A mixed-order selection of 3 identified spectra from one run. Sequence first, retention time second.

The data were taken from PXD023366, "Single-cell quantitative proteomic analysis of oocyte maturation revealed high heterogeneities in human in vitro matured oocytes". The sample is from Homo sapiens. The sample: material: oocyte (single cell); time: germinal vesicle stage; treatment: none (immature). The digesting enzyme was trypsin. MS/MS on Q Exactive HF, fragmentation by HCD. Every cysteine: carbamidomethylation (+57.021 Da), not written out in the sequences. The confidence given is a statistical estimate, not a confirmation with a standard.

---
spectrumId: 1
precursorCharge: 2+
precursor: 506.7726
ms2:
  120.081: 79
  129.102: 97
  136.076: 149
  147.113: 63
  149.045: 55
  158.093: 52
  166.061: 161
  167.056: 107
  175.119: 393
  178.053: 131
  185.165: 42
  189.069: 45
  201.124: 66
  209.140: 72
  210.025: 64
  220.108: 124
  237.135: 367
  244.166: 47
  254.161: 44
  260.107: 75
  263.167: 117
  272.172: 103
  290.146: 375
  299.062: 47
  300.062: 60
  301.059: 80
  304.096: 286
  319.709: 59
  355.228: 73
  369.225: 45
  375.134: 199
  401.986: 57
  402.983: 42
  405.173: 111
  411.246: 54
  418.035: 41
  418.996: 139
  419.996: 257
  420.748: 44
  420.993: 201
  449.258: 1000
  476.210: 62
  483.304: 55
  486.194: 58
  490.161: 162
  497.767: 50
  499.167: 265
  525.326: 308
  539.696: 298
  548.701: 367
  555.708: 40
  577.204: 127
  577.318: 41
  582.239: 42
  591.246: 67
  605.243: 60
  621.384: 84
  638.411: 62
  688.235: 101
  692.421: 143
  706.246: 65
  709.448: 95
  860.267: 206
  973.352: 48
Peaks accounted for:
y1-NH3 158.093
y1 175.119
y2-H2O 254.161
int. GMA 260.107
y4^2 263.167
y2 272.172
b3 304.096
y5^2 319.709
y6^2 355.228
b4 375.134
y3-NH3 411.246
y7^2 420.748
y8^2 449.258
parent-H2O^2 497.767
y4 525.326
y5-NH3 621.384
y5 638.411
y6-NH3 692.421
y6 709.448
Sequences that fit:
#1 DGMALPRPR - very strong
Retention time: 14.5 min

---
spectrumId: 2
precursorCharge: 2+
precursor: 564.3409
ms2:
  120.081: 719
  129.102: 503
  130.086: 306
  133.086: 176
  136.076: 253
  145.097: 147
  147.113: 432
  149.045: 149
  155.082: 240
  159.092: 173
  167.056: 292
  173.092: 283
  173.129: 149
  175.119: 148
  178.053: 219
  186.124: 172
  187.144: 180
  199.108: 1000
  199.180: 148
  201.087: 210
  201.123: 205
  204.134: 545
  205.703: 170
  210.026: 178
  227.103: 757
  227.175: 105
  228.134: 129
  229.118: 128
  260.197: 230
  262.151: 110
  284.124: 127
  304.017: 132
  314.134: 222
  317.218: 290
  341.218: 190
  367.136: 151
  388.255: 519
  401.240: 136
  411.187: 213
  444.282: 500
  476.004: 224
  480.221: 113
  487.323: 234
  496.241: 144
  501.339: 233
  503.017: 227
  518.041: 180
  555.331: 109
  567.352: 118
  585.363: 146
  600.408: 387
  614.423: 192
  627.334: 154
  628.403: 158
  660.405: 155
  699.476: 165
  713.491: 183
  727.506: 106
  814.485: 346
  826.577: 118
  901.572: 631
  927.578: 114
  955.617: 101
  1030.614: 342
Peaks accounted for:
y1-H2O 129.102
y1-NH3 130.086
y1 147.113
y2-H2O 186.124
a2 199.108
y2 204.134
b2 227.103
b3 314.134
y3 317.218
y4 388.255
int. SSLL 401.240
b5-H2O 496.241
y5 501.339
parent-H2O^2 555.331
y6 614.423
b6 627.334
y7 727.506
y9 901.572
y10 1030.614
Sequences that fit:
#1 PESSLLIALGK - very strong
Retention time: 66.1 min

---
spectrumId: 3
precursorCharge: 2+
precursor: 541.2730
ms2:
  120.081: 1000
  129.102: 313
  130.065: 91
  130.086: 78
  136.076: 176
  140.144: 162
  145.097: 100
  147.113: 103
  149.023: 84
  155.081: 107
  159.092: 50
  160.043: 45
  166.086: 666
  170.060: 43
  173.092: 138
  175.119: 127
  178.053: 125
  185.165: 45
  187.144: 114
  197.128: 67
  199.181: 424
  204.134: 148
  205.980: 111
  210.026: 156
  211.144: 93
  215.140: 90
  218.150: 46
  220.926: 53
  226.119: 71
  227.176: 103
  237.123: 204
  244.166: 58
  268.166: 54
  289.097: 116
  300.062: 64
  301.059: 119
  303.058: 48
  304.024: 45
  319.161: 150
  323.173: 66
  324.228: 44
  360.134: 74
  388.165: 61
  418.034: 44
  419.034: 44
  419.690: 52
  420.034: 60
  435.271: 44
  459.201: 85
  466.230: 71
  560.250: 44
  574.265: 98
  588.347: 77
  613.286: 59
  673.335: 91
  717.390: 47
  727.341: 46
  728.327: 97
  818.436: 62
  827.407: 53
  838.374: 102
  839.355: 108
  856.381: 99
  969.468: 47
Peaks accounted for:
imm(F) 120.081
y1 166.086
a2 187.144
b2-H2O 197.128
b2 215.140
y2 237.123
b3-H2O 268.166
int. ACQ 360.134
int. CQV 388.165
int. ACQV 459.201
b5 574.265
b6 673.335
b7-NH3 727.341
b8-H2O 827.407
Sequences that fit:
#1 LTACQVATAF - very strong
Retention time: 49.9 min